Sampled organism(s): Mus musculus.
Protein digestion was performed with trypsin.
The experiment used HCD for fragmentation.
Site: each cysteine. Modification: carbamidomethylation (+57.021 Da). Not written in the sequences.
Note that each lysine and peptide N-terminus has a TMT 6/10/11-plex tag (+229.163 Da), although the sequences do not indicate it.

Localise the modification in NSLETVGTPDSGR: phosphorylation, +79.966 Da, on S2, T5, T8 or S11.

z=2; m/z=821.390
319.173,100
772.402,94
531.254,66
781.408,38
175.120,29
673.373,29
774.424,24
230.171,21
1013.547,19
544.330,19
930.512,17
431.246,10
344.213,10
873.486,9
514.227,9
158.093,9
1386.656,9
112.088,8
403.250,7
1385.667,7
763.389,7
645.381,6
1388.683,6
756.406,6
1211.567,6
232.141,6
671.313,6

The residue carrying it is T8: NSLETVGT[Phospho]PDSGR. Localization to T8 is in line with b5 at 774.424, b6 at 873.486 and b7 at 930.512; localization to T5 is not. Modification at T8 explains y3 at 319.173 and y5 at 531.254; modification at S11 does not. On the basis of b3 at 544.330, b4 at 673.373 and b5 at 774.424, the site that fits is T8, not S2.

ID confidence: almost certain
Fragment matches: 319.173: y3, 772.402: precursor-H3PO4^2, 531.254: y5, 175.120: y1, 673.373: b4, 774.424: b5, 230.171: whole tag, 1013.547: b8-H3PO4, 544.330: b3, 930.512: b7, 431.246: b2, 344.213: b1, 873.486: b6, 514.227: y5-NH3, 158.093: y1-NH3, 112.088: imm(R-NH3), 403.250: a2, 645.381: a4, 756.406: b5-H2O, 232.141: y2, 671.313: y7-H3PO4